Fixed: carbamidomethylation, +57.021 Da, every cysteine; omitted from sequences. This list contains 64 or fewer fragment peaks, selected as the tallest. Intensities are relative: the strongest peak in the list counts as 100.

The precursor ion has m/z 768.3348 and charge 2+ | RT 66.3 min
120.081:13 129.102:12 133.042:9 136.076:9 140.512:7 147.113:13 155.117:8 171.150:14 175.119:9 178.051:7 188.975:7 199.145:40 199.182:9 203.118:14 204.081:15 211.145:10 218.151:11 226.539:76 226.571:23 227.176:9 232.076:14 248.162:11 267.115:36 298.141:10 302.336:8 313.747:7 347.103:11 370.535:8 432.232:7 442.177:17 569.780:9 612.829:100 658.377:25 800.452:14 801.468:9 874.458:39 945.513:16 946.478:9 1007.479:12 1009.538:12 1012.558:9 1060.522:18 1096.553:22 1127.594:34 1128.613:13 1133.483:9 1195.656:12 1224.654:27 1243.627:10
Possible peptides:
* CADEDAPTMLAWR (0.99)
Molecular formula: C64H98N18O22S2
Monoisotopic mass: 1534.6544 Da
Precursor mass error: +0.4 ppm
Explained intensity: 16%
Backbone bonds with an ion: 7 of 12
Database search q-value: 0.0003
Source protein: Fe2OG dioxygenase domain-containing protein (FOMPIDRAFT_1119271, S8FUY4)
Position in protein: 318-330
Measured neutral mass: 1534.655 Da
Identified fragments:
120.081 13 unassigned
129.102 12 unassigned
133.042 9 a1
136.076 9 unassigned
140.512 7 unassigned
147.113 13 unassigned
155.117 8 unassigned
171.150 14 unassigned
175.119 9 y1
178.051 7 unassigned
188.975 7 unassigned
199.145 40 unassigned
199.182 9 unassigned
203.118 14 unassigned
204.081 15 a2
211.145 10 unassigned
218.151 11 unassigned
226.539 76 unassigned
226.571 23 unassigned
227.176 9 unassigned
232.076 14 b2
248.162 11 unassigned
267.115 36 unassigned
298.141 10 unassigned
302.336 8 unassigned
313.747 7 unassigned
347.103 11 b3
370.535 8 unassigned
432.232 7 y3
442.177 17 unassigned
569.780 9 unassigned
612.829 100 unassigned
658.377 25 unassigned
800.452 14 unassigned
801.468 9 unassigned
874.458 39 y7
945.513 16 y8
946.478 9 unassigned
1007.479 12 unassigned
1009.538 12 unassigned
1012.558 9 unassigned
1060.522 18 y9
1096.553 22 unassigned
1127.594 34 unassigned
1128.613 13 unassigned
1133.483 9 unassigned
1195.656 12 unassigned
1224.654 27 unassigned
1243.627 10 unassigned

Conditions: Material from Fomitopsis pinicola was analysed. Proteins were digested with trypsin. Instrument for these spectra: Orbitrap Exploris 480.